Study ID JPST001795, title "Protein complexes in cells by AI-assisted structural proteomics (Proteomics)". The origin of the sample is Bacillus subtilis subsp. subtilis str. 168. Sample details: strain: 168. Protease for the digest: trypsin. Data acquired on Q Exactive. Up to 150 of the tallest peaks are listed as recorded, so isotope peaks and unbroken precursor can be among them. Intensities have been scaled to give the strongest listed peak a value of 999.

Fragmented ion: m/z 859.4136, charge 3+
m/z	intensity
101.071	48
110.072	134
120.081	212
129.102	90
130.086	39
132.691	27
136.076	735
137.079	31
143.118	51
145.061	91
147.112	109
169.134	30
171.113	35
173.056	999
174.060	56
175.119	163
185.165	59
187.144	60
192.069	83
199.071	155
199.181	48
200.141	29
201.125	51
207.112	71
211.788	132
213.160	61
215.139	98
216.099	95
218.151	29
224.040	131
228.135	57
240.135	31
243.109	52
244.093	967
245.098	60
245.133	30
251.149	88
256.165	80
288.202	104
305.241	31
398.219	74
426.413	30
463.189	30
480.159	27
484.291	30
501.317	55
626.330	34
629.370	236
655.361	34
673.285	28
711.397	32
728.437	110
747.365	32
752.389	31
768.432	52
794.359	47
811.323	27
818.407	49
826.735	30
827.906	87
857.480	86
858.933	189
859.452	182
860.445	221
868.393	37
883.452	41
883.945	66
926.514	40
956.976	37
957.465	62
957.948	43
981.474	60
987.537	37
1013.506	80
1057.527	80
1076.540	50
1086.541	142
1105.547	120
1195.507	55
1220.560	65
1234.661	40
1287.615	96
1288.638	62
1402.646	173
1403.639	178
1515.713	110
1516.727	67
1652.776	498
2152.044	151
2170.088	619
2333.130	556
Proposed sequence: DGAYGSLFIHIDGDEEEVQNVIR
Posterior probability: 0.99
Neutral mass: 2575.219 Da
Marked peaks: immonium Q = 101.071 | immonium H = 110.072 | immonium F = 120.081 | immonium Y = 136.076 | immonium Y M+1 = 137.079 | a2 = 145.061 | b2 = 173.056 | b2 M+1 = 174.060 | y1 = 175.119 | VI-CO internal = 185.165 | VQ-CO internal = 200.141 | SL internal = 201.125 | VI internal = 213.160 | a3 = 216.099 | VQ internal = 228.135 | QN internal = 243.109 | b3 = 244.093 | b3 M+1 = 245.098 | IH internal = 251.149 | y2 = 288.202 | FIH internal = 398.219 | y4-NH3 = 484.291 | y4 = 501.317 | y5 = 629.370 | y6 = 728.437 | y7 = 857.480 | y15^2+ = 883.452 | y16^2+ = 956.976 | y17^2+ = 1013.506 | y19-H2O^2+ = 1076.540 | y11 = 1287.615 | y12 = 1402.646 | y12 M+1 = 1403.639 | y13 = 1515.713 | y13 M+1 = 1516.727 | y14 = 1652.776 | y19-H2O = 2152.044 | y19 = 2170.088 | y20 = 2333.130